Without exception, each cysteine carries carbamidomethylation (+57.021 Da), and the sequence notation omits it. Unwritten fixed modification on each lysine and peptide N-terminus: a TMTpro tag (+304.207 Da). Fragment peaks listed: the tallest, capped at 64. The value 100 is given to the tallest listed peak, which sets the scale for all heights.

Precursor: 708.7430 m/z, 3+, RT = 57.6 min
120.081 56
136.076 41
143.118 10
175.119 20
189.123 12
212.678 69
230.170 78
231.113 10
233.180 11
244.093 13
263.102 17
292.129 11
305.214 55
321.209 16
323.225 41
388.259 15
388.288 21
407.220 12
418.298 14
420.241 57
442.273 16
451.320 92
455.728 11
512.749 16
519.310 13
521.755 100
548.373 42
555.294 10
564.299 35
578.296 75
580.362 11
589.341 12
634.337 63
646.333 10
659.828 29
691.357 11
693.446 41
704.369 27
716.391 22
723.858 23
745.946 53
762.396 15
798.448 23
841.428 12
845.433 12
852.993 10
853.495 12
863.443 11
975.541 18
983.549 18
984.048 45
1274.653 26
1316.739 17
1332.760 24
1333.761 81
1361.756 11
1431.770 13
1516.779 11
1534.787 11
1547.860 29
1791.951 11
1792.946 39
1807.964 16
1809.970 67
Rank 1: DVDGATLARLDLEK (99%)
Modified residues: only the fixed ones
Chemical formula: C80[13C]14H160N20[15N]4O30
Calculated mass: 2123.2083 Da
Error: -0.5 ppm
Matched intensity: 29%
Protein: Alpha-internexin (Ina, P23565)
Observed mass: 2123.207 Da
Order taken from the database: L7-L10
Peaks accounted for: 451.320 y1; 580.362 y2; 693.446 y3; 745.946 y11^2; 852.993 y13^2; 420.241 b1; 519.310 b2; 634.337 b3; 691.357 b4; 762.396 b5; 863.443 b6; 1316.739 b10; 1431.770 b11; 716.391 b11^2; 845.433 b6-H2O; 244.093 int. DGA; 305.214 intact tag; 853.495 y13^2+i

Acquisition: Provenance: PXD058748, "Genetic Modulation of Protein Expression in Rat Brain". This sample is of Rattus norvegicus origin. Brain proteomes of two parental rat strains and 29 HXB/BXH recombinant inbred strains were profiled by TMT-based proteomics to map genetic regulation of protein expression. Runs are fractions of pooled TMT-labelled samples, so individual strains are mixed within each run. The sample: material: whole brain. Proteolysis: trypsin. Precursors were fragmented using HCD; instrument: Orbitrap Fusion.